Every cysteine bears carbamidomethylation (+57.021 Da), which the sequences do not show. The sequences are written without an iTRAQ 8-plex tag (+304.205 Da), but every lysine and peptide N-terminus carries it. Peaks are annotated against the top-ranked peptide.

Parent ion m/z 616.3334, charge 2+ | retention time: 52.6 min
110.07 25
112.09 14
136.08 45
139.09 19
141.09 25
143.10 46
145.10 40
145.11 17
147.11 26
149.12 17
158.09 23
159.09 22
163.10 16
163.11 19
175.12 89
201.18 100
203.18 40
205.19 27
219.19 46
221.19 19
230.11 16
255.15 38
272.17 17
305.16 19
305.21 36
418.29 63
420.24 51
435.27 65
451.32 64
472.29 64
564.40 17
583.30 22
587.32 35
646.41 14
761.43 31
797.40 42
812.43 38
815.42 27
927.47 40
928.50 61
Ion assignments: 112.09 = imm R-NH3; 136.08 = imm Y; 158.09 = y1-NH3; 175.12 = y1; 305.16 = y2-NH3; 420.24 = b1; 435.27 = y3; 583.30 = b2; 797.40 = b4; 812.43 = y6
Top hit: DYVDLFR - 90%
Modifications: only the fixed ones
Formula: C50[13C]7H86N13[15N]O16
Mass error: -2.3 ppm
Bonds covered: 4 of 6
Protein: DNA-dependent protein kinase catalytic subunit (PRKDC, P78527)
Location: 526-532
Species: Homo sapiens
Residues the ladder does not order: V3-D4, L5-F6
Likely interfering peptide: ILDDLSPR, 2+, precursor 616.86. Ions: 272.17 = y2; 472.29 = y4; 587.32 = y5; 646.41 = b3; 761.43 = b4; 815.42 = y7

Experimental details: Organism: Homo sapiens. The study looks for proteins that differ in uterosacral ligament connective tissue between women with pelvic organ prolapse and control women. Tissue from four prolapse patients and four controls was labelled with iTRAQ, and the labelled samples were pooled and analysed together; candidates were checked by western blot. Sample conditions: material: uterosacral ligament connective tissue. The enzyme used for digestion was trypsin. Which instrument? Q Exactive.